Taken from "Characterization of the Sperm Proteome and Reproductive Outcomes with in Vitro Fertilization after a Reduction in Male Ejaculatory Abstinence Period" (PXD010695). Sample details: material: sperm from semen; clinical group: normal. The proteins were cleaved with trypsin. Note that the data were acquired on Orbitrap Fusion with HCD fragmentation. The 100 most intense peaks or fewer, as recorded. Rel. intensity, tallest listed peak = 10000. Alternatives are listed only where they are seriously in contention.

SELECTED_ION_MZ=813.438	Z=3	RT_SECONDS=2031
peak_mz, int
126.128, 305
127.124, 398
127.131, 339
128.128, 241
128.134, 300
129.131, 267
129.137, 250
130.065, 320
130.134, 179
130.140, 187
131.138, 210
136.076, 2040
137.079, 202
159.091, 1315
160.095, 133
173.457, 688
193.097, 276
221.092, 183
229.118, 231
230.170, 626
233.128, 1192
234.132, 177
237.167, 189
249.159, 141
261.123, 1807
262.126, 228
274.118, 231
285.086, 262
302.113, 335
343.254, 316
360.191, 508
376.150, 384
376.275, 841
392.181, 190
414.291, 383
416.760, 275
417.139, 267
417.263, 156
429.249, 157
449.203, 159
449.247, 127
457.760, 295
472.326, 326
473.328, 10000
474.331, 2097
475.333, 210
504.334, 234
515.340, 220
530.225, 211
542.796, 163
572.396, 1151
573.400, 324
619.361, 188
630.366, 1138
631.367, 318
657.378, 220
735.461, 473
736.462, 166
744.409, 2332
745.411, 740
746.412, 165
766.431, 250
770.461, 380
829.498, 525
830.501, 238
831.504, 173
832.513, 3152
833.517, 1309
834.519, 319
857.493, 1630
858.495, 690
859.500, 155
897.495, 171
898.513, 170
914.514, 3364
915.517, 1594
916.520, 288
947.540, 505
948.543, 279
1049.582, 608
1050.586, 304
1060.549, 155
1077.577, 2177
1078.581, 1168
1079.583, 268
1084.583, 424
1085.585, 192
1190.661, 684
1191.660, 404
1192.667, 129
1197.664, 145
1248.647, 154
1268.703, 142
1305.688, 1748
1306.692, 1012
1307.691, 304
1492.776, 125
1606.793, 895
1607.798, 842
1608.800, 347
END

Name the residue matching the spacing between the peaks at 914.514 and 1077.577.
The distance between the peaks is 163.063, which fits the residue mass of tyrosine (Y), 163.063.

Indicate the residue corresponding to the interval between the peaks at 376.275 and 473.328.
The gap comes to 97.053. The residue that fits is proline (P), residue mass 97.053.

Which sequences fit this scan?
(+229.16)-LATDNIGYIDWDPYVPK(+229.16)
Assignment confidence: 99%

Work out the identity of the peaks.
126.128 reporter, 127.124 reporter, 127.131 reporter, 128.128 reporter, 128.134 reporter, 129.131 reporter, 129.137 reporter, 130.134 reporter, 130.140 reporter, 131.138 reporter, 136.076 imm Y, 137.079 imm Y M+1, 159.091 imm W, 160.095 imm W M+1, 193.097 int(GY-CO), 221.092 int(GY), 229.118 int(ID), 230.170 tag ion, 233.128 int(PY-CO), 234.132 int(PY-CO) M+1, 237.167 y2 2+, 261.123 int(PY), 262.126 int(PY) M+1, 274.118 int(DW-CO), 302.113 int(DW), 343.254 b1, 360.191 int(PYV), 376.150 int(DPY), 376.275 y1, 392.181 int(YID), 414.291 b2, 416.760 y5 2+, 417.139 int(DWD), 417.263 y5 2+ M+1, 449.203 int(GYID), 473.328 y2, 474.331 y2 M+1, 475.333 y2 M+2, 515.340 b3, 530.225 int(IDWD), 572.396 y3, 573.400 y3 M+1, 630.366 b4, 631.367 b4 M+1, 735.461 y4, 736.462 y4 M+1, 744.409 b5, 745.411 b5 M+1, 746.412 b5 M+2, 829.498 a6, 830.501 a6 M+1, 831.504 a6 M+2, 832.513 y5, 833.517 y5 M+1, 834.519 y5 M+2, 857.493 b6, 858.495 b6 M+1, 859.500 b6 M+2, 897.495 b7-NH3, 914.514 b7, 915.517 b7 M+1, 916.520 b7 M+2, 947.540 y6, 948.543 y6 M+1, 1049.582 a8, 1050.586 a8 M+1, 1060.549 b8-NH3, 1077.577 b8, 1078.581 b8 M+1, 1079.583 b8 M+2, 1190.661 b9, 1191.660 b9 M+1, 1192.667 b9 M+2, 1248.647 y8, 1305.688 b10, 1306.692 b10 M+1, 1307.691 b10 M+2, 1606.793 b12, 1607.798 b12 M+1, 1608.800 b12 M+2
Looks chimeric with: (+229.16)-VQEAIQEGIASATM(+15.99)FDGAK(+229.16), 3+, precursor 814.09. Ions: 504.334 y3, 619.361 y4, 657.378 b4, 766.431 y5, 770.461 b5, 898.513 b6, 1084.583 b8, 1197.664 b9, 1268.703 b10